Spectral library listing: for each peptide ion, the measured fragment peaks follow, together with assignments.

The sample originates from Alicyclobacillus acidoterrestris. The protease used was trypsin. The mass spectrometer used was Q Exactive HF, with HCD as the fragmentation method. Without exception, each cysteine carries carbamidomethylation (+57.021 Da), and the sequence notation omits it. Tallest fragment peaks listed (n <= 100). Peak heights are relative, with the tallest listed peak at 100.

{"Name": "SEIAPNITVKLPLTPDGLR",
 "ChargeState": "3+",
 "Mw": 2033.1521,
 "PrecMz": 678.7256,
 "peaks": [[112.050, 8], [120.080, 7], [126.054, 6], [129.102, 10], [136.062, 13], [136.075, 4], [147.113, 3], [152.056, 7], [154.049, 5], [157.133, 4, "internal IA-CO"], [169.133, 3], [171.076, 7], [173.473, 8], [173.483, 30], [175.118, 8, "y1"], [176.042, 3], [183.148, 4, "internal LP-CO"], [185.128, 4, "internal IA"], [185.164, 3], [189.087, 33, "a2"], [201.123, 3, "internal TV"], [211.144, 4, "internal LP"], [212.103, 20, "internal PN"], [215.138, 6, "internal IT"], [217.082, 68, "b2"], [226.117, 3], [243.134, 3, "internal EI"], [282.179, 3, "internal IAP"], [283.139, 3, "internal APN"], [297.192, 6], [325.186, 15, "internal PNI"], [330.059, 8], [330.165, 29, "b3"], [345.224, 20, "y3"], [368.228, 4], [369.744, 3], [375.014, 3], [375.233, 3], [381.213, 3], [383.190, 3, "b4-H2O"], [390.800, 3], [396.223, 5, "internal IAPN"], [401.202, 5, "b4"], [408.224, 7], [426.235, 9, "y8-NH3++"], [428.037, 4], [497.273, 5], [507.292, 7], [521.318, 3], [525.304, 6, "internal PNITV"], [539.321, 3], [545.327, 5], [547.789, 3], [555.387, 4], [557.304, 18, "y5"], [559.346, 3], [571.321, 4], [578.326, 4], [596.343, 4], [653.399, 6, "internal PNITVK"], [658.352, 16, "y6"], [661.501, 10], [670.821, 3], [673.353, 4], [711.945, 4], [732.517, 3], [744.395, 3], [748.474, 6], [766.483, 13], [768.958, 6, "y14++"], [769.865, 6], [771.436, 3, "y7"], [786.268, 3], [808.977, 4, "y15-NH3++"], [817.486, 37, "y15++"], [817.986, 43, "y15++ iso1"], [837.519, 6], [849.434, 3], [853.000, 17, "y16++"], [868.489, 100, "y8"], [884.433, 3], [902.436, 5], [909.546, 7, "y17++"], [910.049, 12, "y17++ iso1"], [950.597, 4], [981.574, 35, "y9"], [1016.527, 4], [1109.666, 32, "y10"], [1113.501, 3], [1174.425, 3], [1208.733, 15, "y11"], [1256.216, 3], [1290.760, 3], [1309.784, 17, "y12"], [1362.693, 3], [1423.877, 3], [1652.565, 3], [1804.834, 3], [1818.276, 3], [1931.125, 4]]}
Assignment confidence: almost certain, 99%